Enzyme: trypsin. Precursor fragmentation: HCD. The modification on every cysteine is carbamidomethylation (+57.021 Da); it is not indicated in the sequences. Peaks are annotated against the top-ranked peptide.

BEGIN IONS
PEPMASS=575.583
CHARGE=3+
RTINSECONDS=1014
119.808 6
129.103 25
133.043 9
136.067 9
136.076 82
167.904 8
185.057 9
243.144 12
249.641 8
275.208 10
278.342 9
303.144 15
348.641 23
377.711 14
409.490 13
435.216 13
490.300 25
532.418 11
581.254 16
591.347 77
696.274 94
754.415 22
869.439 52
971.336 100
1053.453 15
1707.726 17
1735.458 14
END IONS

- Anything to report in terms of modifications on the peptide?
  The answer is no.

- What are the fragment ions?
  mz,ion
275.21,y2
490.30,y4
591.35,y5
754.42,y6
377.71,y6++
869.44,y7
435.22,y7++
581.25,b4
696.27,b5
348.64,b5++
971.34,b7
129.10,y1-H2O
303.14,b2-NH3
243.14,internal NK
133.04,immonium C(cam)
136.08,immonium Y

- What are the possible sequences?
  YRCTDCDYTTNKK (confident)

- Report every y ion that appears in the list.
  y2, y4, y5, y6 and y7.